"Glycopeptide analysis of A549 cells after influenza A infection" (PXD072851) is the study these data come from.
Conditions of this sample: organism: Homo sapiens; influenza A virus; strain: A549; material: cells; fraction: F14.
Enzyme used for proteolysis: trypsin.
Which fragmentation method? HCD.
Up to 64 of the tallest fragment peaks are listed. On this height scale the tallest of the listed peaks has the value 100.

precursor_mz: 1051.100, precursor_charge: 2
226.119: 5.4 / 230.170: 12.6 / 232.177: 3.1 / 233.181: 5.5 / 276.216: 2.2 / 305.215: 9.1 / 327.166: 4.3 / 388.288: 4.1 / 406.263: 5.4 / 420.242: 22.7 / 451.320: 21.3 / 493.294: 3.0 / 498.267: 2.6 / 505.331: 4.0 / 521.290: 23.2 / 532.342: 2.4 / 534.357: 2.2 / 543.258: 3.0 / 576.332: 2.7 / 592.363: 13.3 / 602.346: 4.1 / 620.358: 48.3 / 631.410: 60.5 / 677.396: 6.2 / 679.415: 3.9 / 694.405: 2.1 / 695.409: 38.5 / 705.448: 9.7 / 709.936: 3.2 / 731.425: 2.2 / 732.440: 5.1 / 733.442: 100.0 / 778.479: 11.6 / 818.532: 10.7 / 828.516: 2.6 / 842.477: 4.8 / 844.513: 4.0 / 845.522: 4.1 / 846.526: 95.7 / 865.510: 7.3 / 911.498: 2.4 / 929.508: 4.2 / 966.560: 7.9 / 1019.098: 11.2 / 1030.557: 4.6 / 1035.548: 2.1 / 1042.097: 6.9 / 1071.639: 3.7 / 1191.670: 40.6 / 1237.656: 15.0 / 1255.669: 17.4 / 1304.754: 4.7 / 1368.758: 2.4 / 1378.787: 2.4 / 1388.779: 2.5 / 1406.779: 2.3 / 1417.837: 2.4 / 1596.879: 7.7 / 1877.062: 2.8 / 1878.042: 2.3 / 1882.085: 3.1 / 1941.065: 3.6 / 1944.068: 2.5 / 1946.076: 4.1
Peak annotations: 226.119: int. PQ | 305.215: tag ion | 327.166: int. PQT | 420.242: b1 | 451.320: y1 | 493.294: a2 | 521.290: b2 | 534.357: y2-CH4SO | 592.363: a3 | 602.346: b3-H2O | 620.358: b3 | 631.410: y3-CH4SO | 677.396: y3-H2O | 695.409: y3 | 705.448: a4 | 733.442: b4 | 778.479: y4-CH4SO | 818.532: a5 | 828.516: b5-H2O | 842.477: y4 | 846.526: b5 | 865.510: y5-CH4SO | 911.498: y5-H2O | 929.508: y5 | 966.560: y6-CH4SO | 1019.098: precursor-CH4SO(2+) | 1030.557: y6 | 1042.097: precursor-H2O(2+) | 1071.639: b7 | 1191.670: y8-CH4SO | 1237.656: y8-H2O | 1255.669: y8 | 1304.754: y9-CH4SO | 1368.758: y9 | 1378.787: a10 | 1388.779: b10-H2O | 1406.779: b10 | 1417.837: y10-CH4SO
Candidates, best first:
1) (tmtpro)-DTVLLPQTSFPM(ox)K(tmtpro), probability 0.99
Protein's organism: Homo sapiens | Precursor neutral mass: 2100.185 Da